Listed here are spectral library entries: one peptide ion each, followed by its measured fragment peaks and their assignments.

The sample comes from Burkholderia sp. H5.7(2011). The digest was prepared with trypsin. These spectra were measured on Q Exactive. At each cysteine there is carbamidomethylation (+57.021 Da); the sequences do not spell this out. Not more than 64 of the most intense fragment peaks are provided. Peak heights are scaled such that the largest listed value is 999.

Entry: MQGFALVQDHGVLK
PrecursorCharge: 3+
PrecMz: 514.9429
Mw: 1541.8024
817.425,999
185.165,739
603.329,425
702.398,259
328.187,238
120.081,215 "imm. F"
213.160,212
149.075,193
276.135,185
205.098,148
896.504,138
683.285,136
177.102,124
895.502,115 "y8"
147.113,104 "y1"
797.436,101
129.103,99 "y1-H2O"
553.346,90 "y5"
796.432,90 "y7"
260.107,89 "b2"
255.145,84
387.165,79
568.259,78
489.256,78
175.119,78
243.081,77 "b2-NH3"
403.212,76
930.510,71
779.411,69 "y7-NH3"
272.172,69
130.087,64 "y1-NH3"
416.286,58 "y4"
668.370,57 "y6"
560.294,55
1009.589,52
187.107,51
260.197,51 "y2"
316.129,50
185.130,48
749.401,47
1080.625,46
143.118,46
342.188,46
540.815,45
229.118,45
157.134,45
554.359,42
448.754,41
505.297,41
748.374,41
386.184,40
730.363,40 "b7-NH3"
750.394,39
537.242,39
136.076,37
397.207,37
1008.590,37 "y9"
778.420,36 "y7-H2O"
448.254,35 "y8++"
390.215,35
110.072,34 "imm. H"
897.530,33
629.315,32
532.300,31
$$$$
Posterior probability: 0.99

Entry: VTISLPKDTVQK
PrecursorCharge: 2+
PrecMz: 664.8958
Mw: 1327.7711
815.463,999 "y7"
745.399,575
1015.574,466 "y9"
201.123,372 "b2"
155.082,370
129.103,327 "y1-H2O"
383.229,264 "b4-H2O"
173.129,227 "a2"
564.836,219 "y10++"
296.197,213 "b3-H2O"
615.359,211 "y11++"
175.119,199
101.072,198 "imm. Q"
541.297,196 "internal PKDTV"
147.113,192 "y1"
669.357,173 "internal PKDTVQ"
1128.653,163 "y10"
928.551,154 "y8"
313.187,134
732.403,128
130.087,123 "y1-NH3"
876.433,122
401.241,121 "b4"
499.287,121 "y9-H2O++"
944.496,117
183.113,108 "b2-H2O"
110.072,108
384.227,106
408.236,106 "y7++"
157.134,106
873.462,106
187.145,104 "internal TI-CO"
200.103,102
258.144,100 "y2-NH3"
185.129,97
475.289,97 "y4"
136.076,94
590.312,92 "y5"
365.220,90
807.370,90
226.120,90
143.119,90
275.171,89 "y2"
215.139,88 "internal TI"
727.403,87
257.161,82 "y2-H2O"
911.515,80 "y8-NH3"
874.449,79
508.292,77 "y9++"
218.150,75
397.243,75
455.261,75
120.081,74
284.161,74
490.277,73
478.303,68
798.439,67 "y7-NH3"
982.544,66
128.107,63
906.429,62
728.395,59
1028.588,58
610.315,58
575.267,58
$$$$
Posterior probability: 0.99

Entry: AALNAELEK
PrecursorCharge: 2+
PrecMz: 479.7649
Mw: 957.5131
86.097,999 "imm. L/I"
703.361,577 "y6"
115.087,426 "a2"
143.081,326 "b2"
816.446,301 "y7"
589.319,276 "y5"
389.239,161 "y3"
72.081,144
157.134,134 "internal AL-CO"
147.113,122 "y1"
428.212,107 "internal LNAE"
686.334,102 "y6-NH3"
228.134,91 "internal LN"
276.155,90 "y2"
315.131,90 "internal NAE"
518.279,88 "y4"
171.113,79
186.087,78 "internal NA"
129.103,74 "y1-H2O"
704.355,73
745.385,71
258.144,71 "y2-H2O"
143.118,65
84.081,55 "imm. K-NH3"
411.186,53
185.129,52 "internal AL"
546.321,50
70.066,50
788.449,50
130.087,45 "y1-NH3"
175.119,45
211.145,44
314.171,41 "internal AEL"
887.480,39 "y8"
299.172,38 "internal ALN"
183.113,37
201.087,37 "internal AE"
674.337,36
400.216,35 "y7-NH3++"
659.399,35
209.177,35
256.166,34 "b3"
243.134,34 "internal EL"
408.727,34 "y7++"
500.273,32 "y4-H2O"
859.479,31
102.055,31 "imm. E"
557.258,28
325.189,20
197.128,19
187.144,19
799.411,18
846.425,17
211.108,17
475.287,16
714.324,16
828.404,16
383.195,16
215.139,14 "internal EL-CO"
300.154,14
200.139,14 "internal LN-CO"
74.061,12
470.770,12
333.213,12
$$$$
Posterior probability: 0.99

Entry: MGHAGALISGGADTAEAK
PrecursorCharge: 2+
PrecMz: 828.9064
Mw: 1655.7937
326.129,999 "b3"
906.419,913 "y10"
1260.645,801 "y14"
558.325,788
1074.581,735
638.309,704 "b7"
1019.503,648 "y11"
525.224,624 "b6"
397.166,562 "b4"
819.386,502 "y9"
815.463,495
1331.689,487 "y15"
1132.590,466 "y12"
734.872,462 "y16++"
1145.622,460
218.150,439 "y2"
886.501,439
629.364,418
519.279,417 "y5"
751.394,414 "b8"
749.400,382
1246.666,374
987.545,349
758.405,338
270.145,301
1347.711,286
147.113,262 "y1"
454.188,249 "b5"
252.135,232
369.172,228 "a4"
169.097,227
1203.626,211 "y13"
497.227,210 "a6"
740.397,208
240.135,200
129.102,199 "y1-H2O"
807.434,197
209.104,196 "internal HA"
610.314,183 "a7"
308.119,160 "b3-H2O"
418.230,155 "y4"
1439.658,154 "b16"
424.222,147
728.433,143
838.424,134 "b9"
347.193,134 "y3"
353.182,130
723.396,127 "a8"
620.304,126
1138.529,126 "b13"
634.303,125 "y6"
1418.751,121
329.183,121 "y3-H2O"
412.221,113
762.361,105 "y8"
141.103,102
566.294,101
442.232,101
1038.550,99
209.512,96
130.087,96 "y1-NH3"
763.383,94 "y17++"
244.166,93
266.126,91 "internal GHA"
$$$$
Posterior probability: 0.99